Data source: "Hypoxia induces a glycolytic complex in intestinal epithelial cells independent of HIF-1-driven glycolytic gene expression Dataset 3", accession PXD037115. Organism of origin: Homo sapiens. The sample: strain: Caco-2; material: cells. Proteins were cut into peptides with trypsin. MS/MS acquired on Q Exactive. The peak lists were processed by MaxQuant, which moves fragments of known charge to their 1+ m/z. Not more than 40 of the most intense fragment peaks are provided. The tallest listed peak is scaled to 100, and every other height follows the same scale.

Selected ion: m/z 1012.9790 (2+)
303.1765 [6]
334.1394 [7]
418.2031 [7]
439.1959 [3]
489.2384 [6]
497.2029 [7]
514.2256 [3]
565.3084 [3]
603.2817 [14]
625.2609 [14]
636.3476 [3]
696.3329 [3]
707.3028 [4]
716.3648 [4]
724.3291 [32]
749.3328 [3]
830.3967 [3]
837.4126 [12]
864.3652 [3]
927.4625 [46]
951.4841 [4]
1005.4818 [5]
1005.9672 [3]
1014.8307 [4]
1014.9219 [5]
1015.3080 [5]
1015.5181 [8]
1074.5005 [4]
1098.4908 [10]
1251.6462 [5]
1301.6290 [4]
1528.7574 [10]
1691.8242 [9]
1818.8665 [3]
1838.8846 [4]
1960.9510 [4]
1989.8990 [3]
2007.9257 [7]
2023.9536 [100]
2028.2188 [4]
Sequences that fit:
* LYLEDDDPVQAEAYINR via the M+1 peak (outside chance, 20%)
* LYLEDDDPVQ[Deamidated]AEAYINR (outside chance, 10%)
* anything else (favoured, 70%)
The extra dalton could be deamidation or an isotope peak.
Observed mass: 2023.943 Da (M+1 peak)
Identified fragments, taking the likeliest candidate: 565.3084 = y4+; 636.3476 = y5+; 749.3328 = b6+; 864.3652 = b7+; 2023.9536 = parent+